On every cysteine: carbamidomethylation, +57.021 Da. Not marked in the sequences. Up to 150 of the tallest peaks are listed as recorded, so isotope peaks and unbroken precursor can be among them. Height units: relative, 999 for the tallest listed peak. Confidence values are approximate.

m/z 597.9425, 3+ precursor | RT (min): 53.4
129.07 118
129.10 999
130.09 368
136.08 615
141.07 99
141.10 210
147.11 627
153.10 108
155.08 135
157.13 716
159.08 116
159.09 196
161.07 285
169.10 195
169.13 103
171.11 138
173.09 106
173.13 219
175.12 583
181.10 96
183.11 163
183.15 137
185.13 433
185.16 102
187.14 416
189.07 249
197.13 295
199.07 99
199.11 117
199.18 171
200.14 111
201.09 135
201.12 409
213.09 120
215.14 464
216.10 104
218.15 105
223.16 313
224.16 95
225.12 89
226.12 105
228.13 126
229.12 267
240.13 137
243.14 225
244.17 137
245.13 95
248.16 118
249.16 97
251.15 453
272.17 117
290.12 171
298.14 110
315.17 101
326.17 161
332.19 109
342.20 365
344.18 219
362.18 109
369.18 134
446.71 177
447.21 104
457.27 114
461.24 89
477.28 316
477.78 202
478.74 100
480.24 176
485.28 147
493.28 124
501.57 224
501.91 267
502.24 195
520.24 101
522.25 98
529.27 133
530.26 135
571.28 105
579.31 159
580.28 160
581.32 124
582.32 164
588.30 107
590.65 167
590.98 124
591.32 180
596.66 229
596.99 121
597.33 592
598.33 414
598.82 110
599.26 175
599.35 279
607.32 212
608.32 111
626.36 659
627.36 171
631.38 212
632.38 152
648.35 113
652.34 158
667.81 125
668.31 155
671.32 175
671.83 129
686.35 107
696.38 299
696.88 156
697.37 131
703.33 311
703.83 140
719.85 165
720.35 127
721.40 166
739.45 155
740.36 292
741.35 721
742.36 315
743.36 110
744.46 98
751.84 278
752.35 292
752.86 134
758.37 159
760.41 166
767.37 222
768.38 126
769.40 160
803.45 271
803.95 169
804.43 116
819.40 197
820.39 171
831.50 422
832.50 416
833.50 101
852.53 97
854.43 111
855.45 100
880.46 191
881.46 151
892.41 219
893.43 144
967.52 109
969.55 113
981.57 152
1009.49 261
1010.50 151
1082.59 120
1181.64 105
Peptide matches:
  GMTPAEAEM(ox)HFLENAK (highly likely)
Mods: oxidation on M9
Explained intensity: 18%
Cleavages seen: 9 of 15
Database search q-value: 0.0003
Observed mass: 1790.806 Da
Assignments: 129.10 y1-H2O+; 130.09 y1-NH3+; 147.11 y1+; 161.07 a2+; 189.07 b2+; 200.14 y2-H2O+; 201.12 y2-NH3+; 218.15 y2+; 290.12 b3+; 315.17 y3-NH3+; 332.19 y3+; 461.24 y4+; 501.57 y13+++; 501.91 y13+++ M+1; 502.24 y13+++ M+2; 667.81 y11++; 668.31 y11++ M+1; 671.32 y12-CH4SO++; 671.83 y12-CH4SO++ M+1; 703.33 y12++; 703.83 y12++ M+1; 721.40 y6+
Apparently also in the isolation window: ITEIIPVTGPR (2+), giving 175.12 y1+; 215.14 b2+; 272.17 y2+; 344.18 b3+; 457.27 b4+; 626.36 y6+; 739.45 y7+; 852.53 y8+; 981.57 y9+

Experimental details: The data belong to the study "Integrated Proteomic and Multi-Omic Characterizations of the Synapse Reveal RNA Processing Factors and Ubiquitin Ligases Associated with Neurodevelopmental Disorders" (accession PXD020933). Species in the dataset: Homo sapiens and Mus musculus. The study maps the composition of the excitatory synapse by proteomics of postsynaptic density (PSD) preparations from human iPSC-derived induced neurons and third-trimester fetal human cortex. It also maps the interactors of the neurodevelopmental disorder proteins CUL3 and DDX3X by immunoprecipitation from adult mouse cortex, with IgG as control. Proteins were cut into peptides with trypsin. MS2 spectra: HCD, acquired on Q Exactive.